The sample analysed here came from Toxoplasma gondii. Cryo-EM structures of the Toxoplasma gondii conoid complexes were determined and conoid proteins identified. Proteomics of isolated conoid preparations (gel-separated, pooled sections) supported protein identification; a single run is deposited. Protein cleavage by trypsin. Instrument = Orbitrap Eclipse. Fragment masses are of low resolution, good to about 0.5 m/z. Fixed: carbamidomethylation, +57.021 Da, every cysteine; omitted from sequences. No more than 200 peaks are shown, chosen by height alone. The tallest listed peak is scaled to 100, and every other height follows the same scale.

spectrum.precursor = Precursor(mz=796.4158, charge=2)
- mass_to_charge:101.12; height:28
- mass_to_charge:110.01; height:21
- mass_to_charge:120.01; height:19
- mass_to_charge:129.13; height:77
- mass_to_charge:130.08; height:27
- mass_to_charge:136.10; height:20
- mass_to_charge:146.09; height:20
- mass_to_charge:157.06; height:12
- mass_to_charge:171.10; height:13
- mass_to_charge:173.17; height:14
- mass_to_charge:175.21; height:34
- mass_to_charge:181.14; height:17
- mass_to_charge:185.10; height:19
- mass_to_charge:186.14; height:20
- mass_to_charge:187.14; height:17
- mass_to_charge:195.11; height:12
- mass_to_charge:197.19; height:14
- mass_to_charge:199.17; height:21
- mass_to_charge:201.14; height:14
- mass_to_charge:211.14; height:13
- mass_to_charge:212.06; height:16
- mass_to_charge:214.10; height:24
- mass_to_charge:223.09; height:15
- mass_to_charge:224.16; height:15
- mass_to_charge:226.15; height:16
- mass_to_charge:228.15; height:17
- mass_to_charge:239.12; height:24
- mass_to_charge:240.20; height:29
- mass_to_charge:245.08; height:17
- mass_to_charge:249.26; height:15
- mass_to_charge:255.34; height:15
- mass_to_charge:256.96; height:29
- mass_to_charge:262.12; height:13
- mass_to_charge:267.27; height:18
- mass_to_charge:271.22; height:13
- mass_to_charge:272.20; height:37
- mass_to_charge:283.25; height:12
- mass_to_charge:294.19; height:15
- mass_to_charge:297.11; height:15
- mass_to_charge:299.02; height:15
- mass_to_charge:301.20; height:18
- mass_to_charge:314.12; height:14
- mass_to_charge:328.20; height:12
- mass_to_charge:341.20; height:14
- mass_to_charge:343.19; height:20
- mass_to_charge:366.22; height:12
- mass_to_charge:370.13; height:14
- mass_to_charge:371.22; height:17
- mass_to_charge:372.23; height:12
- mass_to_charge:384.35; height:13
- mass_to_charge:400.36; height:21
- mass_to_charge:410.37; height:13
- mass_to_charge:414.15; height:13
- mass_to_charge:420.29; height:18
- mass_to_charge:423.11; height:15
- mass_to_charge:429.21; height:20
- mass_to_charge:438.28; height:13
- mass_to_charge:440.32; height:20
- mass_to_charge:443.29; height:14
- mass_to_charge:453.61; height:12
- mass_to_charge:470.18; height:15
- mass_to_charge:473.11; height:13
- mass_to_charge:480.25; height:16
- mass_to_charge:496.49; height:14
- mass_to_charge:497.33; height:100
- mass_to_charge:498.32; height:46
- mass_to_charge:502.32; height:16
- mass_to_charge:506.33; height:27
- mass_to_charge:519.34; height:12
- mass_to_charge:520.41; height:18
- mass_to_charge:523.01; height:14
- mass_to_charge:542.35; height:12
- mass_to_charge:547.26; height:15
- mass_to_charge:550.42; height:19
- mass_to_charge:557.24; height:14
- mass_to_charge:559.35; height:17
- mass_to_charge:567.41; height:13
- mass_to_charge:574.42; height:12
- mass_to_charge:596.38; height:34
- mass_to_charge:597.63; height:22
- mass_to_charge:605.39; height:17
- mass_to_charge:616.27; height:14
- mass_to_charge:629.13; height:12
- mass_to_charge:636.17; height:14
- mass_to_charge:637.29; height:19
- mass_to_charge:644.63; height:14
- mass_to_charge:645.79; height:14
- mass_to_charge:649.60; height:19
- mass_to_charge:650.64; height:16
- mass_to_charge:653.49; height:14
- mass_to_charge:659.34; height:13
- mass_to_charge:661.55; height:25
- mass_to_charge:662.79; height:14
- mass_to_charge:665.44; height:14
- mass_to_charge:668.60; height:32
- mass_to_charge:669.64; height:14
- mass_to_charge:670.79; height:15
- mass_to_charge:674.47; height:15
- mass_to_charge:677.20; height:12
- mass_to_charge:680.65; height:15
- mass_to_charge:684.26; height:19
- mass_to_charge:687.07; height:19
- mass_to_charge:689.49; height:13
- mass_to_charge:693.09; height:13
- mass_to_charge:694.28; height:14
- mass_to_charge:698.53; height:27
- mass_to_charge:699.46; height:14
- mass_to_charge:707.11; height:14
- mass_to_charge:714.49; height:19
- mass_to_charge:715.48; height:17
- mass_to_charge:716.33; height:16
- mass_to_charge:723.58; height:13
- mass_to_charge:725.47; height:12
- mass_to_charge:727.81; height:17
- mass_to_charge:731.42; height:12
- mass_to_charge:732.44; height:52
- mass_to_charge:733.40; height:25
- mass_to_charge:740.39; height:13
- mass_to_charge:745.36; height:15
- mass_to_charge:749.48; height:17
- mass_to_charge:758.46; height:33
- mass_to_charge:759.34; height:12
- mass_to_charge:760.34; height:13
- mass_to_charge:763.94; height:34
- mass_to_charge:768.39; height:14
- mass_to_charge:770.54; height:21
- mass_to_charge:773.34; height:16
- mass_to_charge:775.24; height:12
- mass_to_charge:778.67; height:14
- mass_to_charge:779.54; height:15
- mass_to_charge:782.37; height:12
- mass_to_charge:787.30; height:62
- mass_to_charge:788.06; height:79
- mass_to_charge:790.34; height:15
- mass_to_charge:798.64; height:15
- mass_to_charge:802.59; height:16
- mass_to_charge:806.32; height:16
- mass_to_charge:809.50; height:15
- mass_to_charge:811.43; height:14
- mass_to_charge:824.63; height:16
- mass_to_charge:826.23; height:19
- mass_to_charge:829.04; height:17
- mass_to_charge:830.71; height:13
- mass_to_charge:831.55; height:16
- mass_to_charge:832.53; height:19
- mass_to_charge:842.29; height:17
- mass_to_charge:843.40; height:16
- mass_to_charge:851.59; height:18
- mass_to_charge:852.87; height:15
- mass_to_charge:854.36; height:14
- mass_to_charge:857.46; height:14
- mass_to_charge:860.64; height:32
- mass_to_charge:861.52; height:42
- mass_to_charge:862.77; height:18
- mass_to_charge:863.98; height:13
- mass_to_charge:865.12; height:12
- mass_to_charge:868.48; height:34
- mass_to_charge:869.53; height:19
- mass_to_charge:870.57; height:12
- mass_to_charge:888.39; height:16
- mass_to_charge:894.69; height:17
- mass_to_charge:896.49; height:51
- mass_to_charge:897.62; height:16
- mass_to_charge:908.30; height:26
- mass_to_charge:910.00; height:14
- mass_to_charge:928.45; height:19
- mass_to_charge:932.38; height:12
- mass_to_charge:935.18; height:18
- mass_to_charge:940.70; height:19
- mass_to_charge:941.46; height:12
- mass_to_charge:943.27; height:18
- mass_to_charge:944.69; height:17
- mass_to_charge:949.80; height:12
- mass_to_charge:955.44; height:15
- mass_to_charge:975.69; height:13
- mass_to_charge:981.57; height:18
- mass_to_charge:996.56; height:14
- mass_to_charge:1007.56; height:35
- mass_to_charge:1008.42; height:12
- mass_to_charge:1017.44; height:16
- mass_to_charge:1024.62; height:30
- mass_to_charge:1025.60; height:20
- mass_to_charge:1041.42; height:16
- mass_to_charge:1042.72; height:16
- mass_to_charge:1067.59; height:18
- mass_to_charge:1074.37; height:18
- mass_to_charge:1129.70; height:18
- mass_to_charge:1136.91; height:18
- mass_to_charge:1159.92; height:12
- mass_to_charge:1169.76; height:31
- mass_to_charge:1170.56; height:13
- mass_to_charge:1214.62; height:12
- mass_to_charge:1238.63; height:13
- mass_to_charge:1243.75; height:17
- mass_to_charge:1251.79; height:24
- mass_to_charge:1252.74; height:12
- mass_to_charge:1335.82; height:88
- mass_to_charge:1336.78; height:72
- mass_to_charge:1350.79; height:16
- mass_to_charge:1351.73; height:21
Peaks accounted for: 175.21 (y1 +R), 272.20 (y2 +P), 343.19 (y3 +A), 506.33 (y4 +Y), 605.39 (y5 +V), 896.49 (y7 +YQ), 1024.62 (y8 +Q), 1238.63 (y10 +TL), 1335.82 (y11 +P), 668.60 (y11^2), 732.44 (y12^2 +Q), 1007.56 (y8-17), 239.12 (b2-18), 438.28 (b4-17), 101.12 (a1), 787.30 (p-18^2), 136.10 (immonium Y), 897.62 (y7 13C), 1008.42 (y8-17 13C), 1025.60 (y8 13C), 1336.78 (y11 13C)
Matches:
* QQPTLQYQVYAPR (confidence 0.99)
Calculated monoisotopic mass: 1590.8154 Da; Precursor error: +1.0 ppm; Backbone bonds with an ion: 10 of 12; Organism: Toxoplasma gondii; Order not shown by the fragments: T4-L5, Y7-Q8